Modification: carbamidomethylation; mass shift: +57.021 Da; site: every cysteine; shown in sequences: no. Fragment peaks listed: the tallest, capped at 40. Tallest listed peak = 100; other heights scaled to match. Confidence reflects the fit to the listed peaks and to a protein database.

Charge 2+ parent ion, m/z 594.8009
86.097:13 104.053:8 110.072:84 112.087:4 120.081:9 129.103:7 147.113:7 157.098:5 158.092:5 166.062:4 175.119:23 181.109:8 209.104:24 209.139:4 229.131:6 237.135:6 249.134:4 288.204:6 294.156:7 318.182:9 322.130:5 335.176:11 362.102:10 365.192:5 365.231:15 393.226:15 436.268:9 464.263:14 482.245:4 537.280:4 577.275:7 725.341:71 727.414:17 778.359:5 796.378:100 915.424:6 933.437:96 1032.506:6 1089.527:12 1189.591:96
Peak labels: 175.119 (y1+ +R); 537.280 (y5+); 725.341 (y7+ +MG); 933.437 (y9+ +HA); 1032.506 (y10+ +V); 1089.527 (y11+ +G); 157.098 (b2+ +VG); 393.226 (b4+ +VH); 464.263 (b5+ +A); 796.378 (b9+); 158.092 (y1-NH3+); 229.131 (y2-NH3+); 577.275 (y6-NH3+); 915.424 (y9-H2O+); 129.103 (a2+); 365.231 (a4+); 436.268 (a5+); 181.109 (int HA-CO); 209.104 (int HA); 209.139 (int VH-CO); 237.135 (int VH); 294.156 (int GVH); 365.192 (int GVHA); 104.053 (M immonium); 110.072 (H immonium); 112.087 (R-NH3 immonium); 120.081 (F immonium)
Sequence: VGVHAMGSGFAR
Confidence: 0.99
Monoisotopic mass: 1187.5870 Da; Error: +0.2 ppm; Cleavages seen: 8 of 11; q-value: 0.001; Protein: Alkaline shock protein 23 (SRIMR7_31900, A0ABY3Z9P9); Residues: 56-67; Organism: Streptomyces rimosus; Order taken from the database: M6-G7, S8-G9, F10-A11

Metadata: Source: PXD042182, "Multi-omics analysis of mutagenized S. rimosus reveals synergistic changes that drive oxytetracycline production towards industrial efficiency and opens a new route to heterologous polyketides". Sample from Streptomyces rimosus subsp. rimosus. Experimental condition: material: cells. Proteins were digested with trypsin. Mass spectrometer used: Q Exactive HF. Multiply charged fragments may be listed at their singly charged m/z, since the data were charge-deconvoluted.